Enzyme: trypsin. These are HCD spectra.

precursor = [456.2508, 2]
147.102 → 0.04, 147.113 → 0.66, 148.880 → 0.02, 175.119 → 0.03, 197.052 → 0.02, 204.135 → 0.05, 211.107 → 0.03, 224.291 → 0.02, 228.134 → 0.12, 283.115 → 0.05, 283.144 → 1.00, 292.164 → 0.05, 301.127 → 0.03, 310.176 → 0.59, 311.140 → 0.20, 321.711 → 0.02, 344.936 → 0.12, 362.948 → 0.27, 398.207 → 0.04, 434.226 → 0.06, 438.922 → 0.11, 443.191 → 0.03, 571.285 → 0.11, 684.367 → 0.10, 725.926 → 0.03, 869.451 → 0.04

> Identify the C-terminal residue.
K, lysine.

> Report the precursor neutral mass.
The calculation (m/z − 1.00728) × 2 returns 910.487 Da.

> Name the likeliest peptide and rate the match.
VQIHTEGK
Assignment confidence: secure

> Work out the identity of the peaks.
y1 (147.113), y2 (204.135), b2-NH3 (211.107), b2 (228.134), y7-NH3²⁺ (398.207), y4 (434.226), y5 (571.285), y6 (684.367)

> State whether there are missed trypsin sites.
No.

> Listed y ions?
y1, y2, y4, y5 and y6.

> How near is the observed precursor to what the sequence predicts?
Calculation gives m/z 456.2509, hence an error of -0.2 ppm.

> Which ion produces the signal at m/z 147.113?
Peak m/z 147.113 -> y1: the last residue (K), charge 1+.